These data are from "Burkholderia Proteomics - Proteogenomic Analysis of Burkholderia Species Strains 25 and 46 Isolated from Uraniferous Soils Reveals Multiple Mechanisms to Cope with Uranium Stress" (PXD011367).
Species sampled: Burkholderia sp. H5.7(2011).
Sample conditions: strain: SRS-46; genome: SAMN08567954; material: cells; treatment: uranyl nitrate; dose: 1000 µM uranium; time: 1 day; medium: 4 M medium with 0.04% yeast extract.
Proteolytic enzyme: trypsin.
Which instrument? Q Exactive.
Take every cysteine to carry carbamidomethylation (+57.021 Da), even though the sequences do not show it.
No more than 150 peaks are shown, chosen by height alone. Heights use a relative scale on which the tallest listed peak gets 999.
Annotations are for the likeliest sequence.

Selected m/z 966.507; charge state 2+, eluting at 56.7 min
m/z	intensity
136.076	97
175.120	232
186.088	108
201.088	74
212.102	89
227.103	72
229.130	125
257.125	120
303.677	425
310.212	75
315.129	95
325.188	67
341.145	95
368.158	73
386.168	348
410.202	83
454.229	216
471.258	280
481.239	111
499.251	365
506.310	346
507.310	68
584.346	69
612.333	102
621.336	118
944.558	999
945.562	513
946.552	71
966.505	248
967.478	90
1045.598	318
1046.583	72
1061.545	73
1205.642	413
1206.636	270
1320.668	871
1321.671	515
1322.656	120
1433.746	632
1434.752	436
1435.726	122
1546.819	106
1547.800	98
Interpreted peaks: 175.120 y1 +R; 506.310 y4 +AFL; 621.336 y5 +D; 944.558 y8 +PLL; 1045.598 y9 +T; 1205.642 y10 +C; 1320.668 y11 +D; 1433.746 y12 +L; 1546.819 y13 +L; 186.088 b3 +AGG; 257.125 b4 +A; 386.168 b5 +E; 499.251 b6 +L; 612.333 b7 +L; 368.158 b5-H2O; 481.239 b6-H2O; 229.130 a4; 471.258 a6; 966.505 precursor++; 201.088 int AE; 315.129 int GGAE; 507.310 y4 M+1; 945.562 y8 M+1; 1206.636 y10 M+1; 1321.671 y11 M+1; 1434.752 y12 M+1
Best match: AGGAELLDCTPLLDAFLR
Confidence in the match: strong
Lower-ranked matches: none
Modified residues: only the fixed ones
Monoisotopic mass: 1930.9822 Da
Observed mass: 1930.999 Da